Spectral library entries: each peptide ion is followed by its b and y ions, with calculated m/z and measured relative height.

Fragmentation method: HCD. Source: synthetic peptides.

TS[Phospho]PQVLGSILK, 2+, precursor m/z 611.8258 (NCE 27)
954.598 (43) (y9)
857.545 (45) (y8)
729.487 (48) (y7)
630.419 (60) (y6)
593.233 (4) (b5)
517.334 (44) (y5)
494.165 (5) (b4)
477.803 (100) (y9++)
460.313 (7) (y4)
373.281 (3) (y3)
269.053 (26) (b2)
260.197 (14) (y2)
147.113 (16) (y1)

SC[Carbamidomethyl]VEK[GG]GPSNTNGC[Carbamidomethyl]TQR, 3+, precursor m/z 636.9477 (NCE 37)
1191.517 (61) (y11)
1134.496 (35) (y10)
1037.443 (33) (y9)
950.411 (30) (y8)
836.368 (46) (y7)
735.320 (83) (y6)
621.277 (91) (y5)
567.751 (13) (y10++)
564.256 (18) (y4)
404.225 (24) (y3)
347.138 (12) (b3)
303.178 (12) (y2)
248.070 (100) (b2)
175.119 (22) (y1)

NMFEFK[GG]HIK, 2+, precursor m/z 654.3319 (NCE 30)
1193.614 (4) (y8)
1161.551 (4) (b8)
1062.573 (100) (y7)
1048.467 (8) (b7)
915.505 (58) (y6)
786.462 (45) (y5)
639.394 (22) (y4)
597.310 (26) (y8++)
531.790 (40) (y7++)
524.737 (1) (b7++)
522.202 (6) (b4)
458.256 (4) (y6++)
397.256 (25) (y3)
393.735 (3) (y5++)
393.159 (27) (b3)
260.197 (12) (y2)
246.091 (41) (b2)
147.113 (20) (y1)

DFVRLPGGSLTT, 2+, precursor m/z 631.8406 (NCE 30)
1143.616 (12) (b11)
1042.568 (98) (b10)
929.484 (97) (b9)
901.510 (13) (y9)
842.452 (16) (b8)
785.430 (8) (b7)
745.409 (4) (y8)
632.325 (53) (y7)
631.356 (81) (b5)
572.311 (45) (b11++)
521.788 (9) (b10++)
518.272 (28) (b4)
465.246 (43) (b9++)
421.730 (4) (b8++)
334.197 (2) (y3)
221.113 (100) (y2)
120.066 (44) (y1)

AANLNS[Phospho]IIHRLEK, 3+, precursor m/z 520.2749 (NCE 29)
908.568 (5) (y7)
795.484 (19) (y6)
744.390 (28) (y12++)
708.872 (100) (y11++)
682.399 (24) (y5)
651.850 (67) (y10++)
595.308 (21) (y9++)
545.341 (11) (y4)
538.287 (9) (y8++)
454.787 (4) (y7++)
398.245 (6) (y6++)
389.239 (4) (y3)
276.155 (5) (y2)
257.124 (19) (b3)
147.113 (10) (y1)
143.081 (56) (b2)

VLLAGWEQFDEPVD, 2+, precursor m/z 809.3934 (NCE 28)
1288.621 (38) (b11)
1159.578 (13) (b10)
1044.551 (8) (b9)
897.483 (12) (b8)
769.424 (9) (b7)
640.382 (17) (b6)
459.209 (5) (y4)
454.302 (4) (b5)
397.281 (7) (b4)
330.166 (100) (y3)
326.244 (11) (b3)
233.113 (10) (y2)
213.160 (13) (b2)
134.045 (3) (y1)

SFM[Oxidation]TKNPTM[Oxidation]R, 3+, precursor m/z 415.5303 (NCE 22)
725.329 (4) (b6)
611.286 (5) (b5)
579.276 (4) (y9++)
520.255 (100) (y4)
505.742 (24) (y8++)
483.191 (4) (b4)
432.224 (8) (y7++)
423.202 (6) (y3)
382.143 (6) (b3)
381.700 (7) (y6++)
363.168 (21) (b6++)
322.154 (4) (y2)
260.631 (23) (y4++)
235.108 (12) (b2)
175.119 (5) (y1)

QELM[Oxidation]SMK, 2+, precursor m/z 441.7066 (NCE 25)
754.347 (21) (y6)
736.300 (2) (b6)
625.305 (85) (y5)
605.260 (2) (b5)
512.221 (79) (y4)
365.185 (100) (y3)
313.156 (47) (y5++)
278.153 (15) (y2)
258.108 (11) (b2)
147.113 (58) (y1)